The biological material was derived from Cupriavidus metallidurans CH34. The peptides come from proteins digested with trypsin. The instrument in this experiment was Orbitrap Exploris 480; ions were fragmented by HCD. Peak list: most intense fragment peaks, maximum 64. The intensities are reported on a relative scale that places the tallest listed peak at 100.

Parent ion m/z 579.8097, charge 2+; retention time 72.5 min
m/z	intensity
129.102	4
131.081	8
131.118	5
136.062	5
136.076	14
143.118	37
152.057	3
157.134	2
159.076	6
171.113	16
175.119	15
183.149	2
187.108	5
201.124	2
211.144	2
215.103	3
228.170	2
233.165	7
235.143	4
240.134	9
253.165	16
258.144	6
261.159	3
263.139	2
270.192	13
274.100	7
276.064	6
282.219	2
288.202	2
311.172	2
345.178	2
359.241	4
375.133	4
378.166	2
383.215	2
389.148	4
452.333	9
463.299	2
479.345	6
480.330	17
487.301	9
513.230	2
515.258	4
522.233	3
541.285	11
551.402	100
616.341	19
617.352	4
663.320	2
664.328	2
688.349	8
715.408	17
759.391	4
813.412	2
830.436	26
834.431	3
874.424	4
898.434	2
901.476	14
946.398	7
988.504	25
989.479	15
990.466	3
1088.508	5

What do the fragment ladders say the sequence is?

At charge 2+, a precursor m/z of 579.8097 gives a neutral mass of 1157.605 Da.

y ladder (C-terminus first), start = water + proton (19.018):
y1 175.119: +156.101 = R
y2 288.202: +113.083 = L/I
y3 359.241: +71.039 = A
y4 487.301: +128.060 = Q
y5 616.341: +129.040 = E
y6 715.408: +99.067 = V
y7 830.436: +115.028 = D
y8 901.476: +71.040 = A
y9 988.504: +87.028 = S
Between the last y ion and the whole peptide (MH+): 170.11 = a gap that fits A + V, or G + L/I (order open)

b series read N-terminus first; origin at a proton (1.007):
b2 171.113: +170.106 = a gap that fits A + V, or G + L/I (order open)
b3 258.144: +87.031 = S

Result: [170.106 Da]SADVEQALR, incomplete where a mass is shown. L stands for leucine or isoleucine, which have the same mass.

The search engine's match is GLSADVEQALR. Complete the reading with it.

170.106: GL, 170.106 by calculation
Peptide mass: 1157.604 Da (calculated).

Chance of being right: 99%
What each peak is: [(143.118, "a_2"), (171.113, "b_2"), (175.119, "y_1"), (240.134, "b_3-18"), (258.144, "b_3"), (270.192, "y_2-18"), (288.202, "y_2"), (311.172, "b_4-18"), (359.241, "y_3"), (487.301, "y_4"), (616.341, "y_5"), (715.408, "y_6"), (813.412, "y_7-17"), (830.436, "y_7"), (901.476, "y_8"), (988.504, "y_9")]